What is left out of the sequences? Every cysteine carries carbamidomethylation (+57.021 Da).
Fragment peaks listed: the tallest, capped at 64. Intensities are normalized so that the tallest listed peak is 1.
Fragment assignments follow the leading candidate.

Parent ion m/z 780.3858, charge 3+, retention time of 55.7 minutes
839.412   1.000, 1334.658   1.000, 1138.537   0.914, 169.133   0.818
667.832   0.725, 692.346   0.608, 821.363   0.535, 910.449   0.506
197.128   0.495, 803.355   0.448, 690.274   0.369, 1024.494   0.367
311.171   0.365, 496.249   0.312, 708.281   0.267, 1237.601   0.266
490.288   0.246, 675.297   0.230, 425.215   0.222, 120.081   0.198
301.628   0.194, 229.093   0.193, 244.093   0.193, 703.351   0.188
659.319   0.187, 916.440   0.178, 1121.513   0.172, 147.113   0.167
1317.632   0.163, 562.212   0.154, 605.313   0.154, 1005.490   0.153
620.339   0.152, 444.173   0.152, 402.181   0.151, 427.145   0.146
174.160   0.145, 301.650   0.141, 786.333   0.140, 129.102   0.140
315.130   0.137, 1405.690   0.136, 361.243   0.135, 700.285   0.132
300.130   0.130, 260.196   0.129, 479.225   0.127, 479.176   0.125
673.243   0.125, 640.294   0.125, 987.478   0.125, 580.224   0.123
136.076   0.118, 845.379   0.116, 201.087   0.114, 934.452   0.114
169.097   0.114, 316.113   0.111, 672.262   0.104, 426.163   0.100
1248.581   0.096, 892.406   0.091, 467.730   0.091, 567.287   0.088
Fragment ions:
120.081	immonium F
129.102	y1-H2O
136.076	immonium Y
147.113	y1
169.097	internal AP
169.133	internal PV-CO
197.128	internal PV
201.087	internal AE
229.093	internal NN
244.093	b2
260.196	y2
300.130	internal NNA
311.171	internal PVN
315.130	b3
316.113	internal DAE
361.243	y3
425.215	internal PVNN
426.163	b4-H2O
427.145	b4-NH3
444.173	b4
479.176	internal DAEY
490.288	y4
496.249	internal PVNNA
605.313	y5
659.319	y12-NH3²⁺
667.832	y12²⁺
690.274	b6-H2O
692.346	y6
703.351	y13²⁺
708.281	b6
803.355	b7-H2O
821.363	b7
839.412	y7
910.449	y8
916.440	b8-H2O
934.452	b8
987.478	b9-H2O
1005.490	b9
1024.494	y9
1121.513	y10-NH3
1138.537	y10
1237.601	y11
1317.632	y12-NH3
1334.658	y12
1405.690	y13
Top hit: QDAEYTLLAPVNNAFSDQ[+0.9840]TLK (0.99)
Precursor mass error: +1.2 ppm
Matched intensity: 84%
Residues the ladder does not order: Q1-D2, Y5-T6

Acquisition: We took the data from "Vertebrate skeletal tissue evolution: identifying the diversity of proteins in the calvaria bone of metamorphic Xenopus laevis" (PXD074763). The sample analysed here came from Xenopus laevis. Experimental condition: material: calvaria bone (frontoparietal); time: stage NF60 (metamorphic tadpole). Digestion enzyme: trypsin. Which instrument and fragmentation? Q Exactive HF-X and HCD.